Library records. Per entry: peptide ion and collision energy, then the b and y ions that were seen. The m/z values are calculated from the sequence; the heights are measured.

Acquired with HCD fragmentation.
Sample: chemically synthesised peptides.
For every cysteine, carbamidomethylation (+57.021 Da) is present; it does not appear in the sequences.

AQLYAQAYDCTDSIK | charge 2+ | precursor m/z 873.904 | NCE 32
147.11	8	y1
200.10	100	b2
313.19	43	b3
347.23	9	y3
462.26	7	y4
476.25	8	b4
547.29	6	b5
563.30	7	y5
723.33	17	y6
774.36	5	y13^2
838.36	18	y7
1001.42	31	y8
1072.46	33	y9
1184.50	7	b10
1200.52	20	y10
1271.56	36	y11
1434.62	25	y12
1547.70	16	y13

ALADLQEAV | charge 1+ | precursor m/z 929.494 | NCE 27
118.09	1	y1
185.13	11	b2
189.12	5	y2
256.17	7	b3
318.17	5	y3
371.19	76	b4
446.22	38	y4
484.28	56	b5
559.31	10	y5
612.34	63	b6
674.34	2	y6
741.38	100	b7
745.37	5	y7
812.41	76	b8

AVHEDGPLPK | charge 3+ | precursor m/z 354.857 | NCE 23
122.59	2	y2^2
147.11	13	y1
171.11	2	b2
219.11	1	b4^2
227.65	31	y4^2
244.17	100	y2
256.17	5	y5^2
276.62	5	b5^2
305.14	5	b6^2
308.17	7	b3
353.66	20	b7^2
357.25	26	y3
437.21	4	b4
446.73	26	y8^2
454.30	15	y4
496.26	30	y9^2
511.32	9	y5
552.24	7	b5
609.26	76	b6
626.35	2	y6
706.32	2	b7
755.39	8	y7
819.40	3	b8

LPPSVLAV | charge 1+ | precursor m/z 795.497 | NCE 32
189.12	1	y2
211.14	41	b2
302.21	1	y3
308.20	7	b3
395.23	13	b4
401.28	1	y4
494.30	78	b5
585.36	11	y6
607.38	36	b6
678.42	27	b7
682.41	100	y7